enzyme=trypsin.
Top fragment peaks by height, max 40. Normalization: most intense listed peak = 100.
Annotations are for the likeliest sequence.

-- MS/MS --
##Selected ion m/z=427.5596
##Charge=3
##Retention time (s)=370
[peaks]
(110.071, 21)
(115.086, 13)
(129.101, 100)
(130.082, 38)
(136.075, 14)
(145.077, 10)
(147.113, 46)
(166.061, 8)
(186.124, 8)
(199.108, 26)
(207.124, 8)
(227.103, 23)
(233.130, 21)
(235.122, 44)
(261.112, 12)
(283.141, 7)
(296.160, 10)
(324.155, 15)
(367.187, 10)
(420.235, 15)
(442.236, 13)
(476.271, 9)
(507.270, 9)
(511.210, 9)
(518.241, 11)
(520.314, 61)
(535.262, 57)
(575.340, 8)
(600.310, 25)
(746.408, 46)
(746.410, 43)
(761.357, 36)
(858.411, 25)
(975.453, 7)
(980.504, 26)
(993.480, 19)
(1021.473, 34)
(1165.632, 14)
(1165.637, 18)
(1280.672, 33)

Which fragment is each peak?
147.11,y1
520.31,y4
746.41,y6
442.24,y7²⁺
1165.64,y10
535.26,b5
761.36,b7
858.41,b8
1021.47,b9
129.10,y1-H2O
283.14,b3-H2O
507.27,a5
993.48,a9
186.12,internal GK
199.11,internal PE-CO
227.10,internal PE
324.16,internal PEP
420.24,internal GKPH
110.07,immonium H
136.08,immonium Y

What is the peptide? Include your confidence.
N(deam)GKPHPEPYLK (confidence 0.98)

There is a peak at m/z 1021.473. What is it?
The signal at m/z 1021.473 is annotated b9: the first 9 residues (NGKPHPEPY), charge 1+.

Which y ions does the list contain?
y1, y4, y6, y7 and y10.

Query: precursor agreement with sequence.
Calculated m/z: 427.5593; error: +0.7 ppm.

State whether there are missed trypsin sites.
No, none.